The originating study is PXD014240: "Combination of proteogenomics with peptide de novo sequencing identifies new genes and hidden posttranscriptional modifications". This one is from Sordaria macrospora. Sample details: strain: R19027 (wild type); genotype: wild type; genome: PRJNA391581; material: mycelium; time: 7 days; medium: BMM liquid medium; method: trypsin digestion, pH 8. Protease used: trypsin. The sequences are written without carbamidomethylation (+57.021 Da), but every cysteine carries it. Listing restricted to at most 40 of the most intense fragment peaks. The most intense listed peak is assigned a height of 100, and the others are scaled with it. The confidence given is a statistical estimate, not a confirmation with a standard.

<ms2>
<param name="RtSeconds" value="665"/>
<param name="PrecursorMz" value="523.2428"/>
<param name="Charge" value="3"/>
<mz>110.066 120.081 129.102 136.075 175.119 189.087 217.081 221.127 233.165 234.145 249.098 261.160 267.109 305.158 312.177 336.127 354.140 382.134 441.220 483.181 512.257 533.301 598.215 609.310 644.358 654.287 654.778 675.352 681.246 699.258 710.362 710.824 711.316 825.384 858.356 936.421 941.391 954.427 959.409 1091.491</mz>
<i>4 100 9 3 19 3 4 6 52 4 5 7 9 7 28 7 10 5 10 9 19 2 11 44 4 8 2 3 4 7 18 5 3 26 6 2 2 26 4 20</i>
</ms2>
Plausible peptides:
1. FLSEHEDTPAEHR (99%)
Modified residues: none
Formula: C67H98N20O24
Theoretical neutral mass: 1566.7063 Da
Precursor error: +0.2 ppm
Explained intensity: 88%
Bond coverage: 11 of 12
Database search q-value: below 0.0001
Taxon: Sordaria macrospora
Neutral mass: 1566.707 Da
Order taken from the database: S3-E4
Ions assigned: 175.119: y_1, 312.177: y_2, 441.220: y_3, 512.257: y_4, 609.310: y_5, 305.158: y_5^2+, 710.362: y_6, 825.384: y_7, 954.427: y_8, 1091.491: y_9, 654.287: y_11^2+, 710.824: y_12^2+, 261.160: b_2, 858.356: b_7, 959.409: b_8, 936.421: y_8-18, 941.391: b_8-18, 233.165: a_2, 189.087: internal-SE-28, 217.081: internal-SE, 249.098: internal-EH-18, 267.109: internal-EH, 336.127: internal-SEH-18, 354.140: internal-SEH, 382.134: internal-HED, 483.181: internal-SEHE, 120.081: F immonium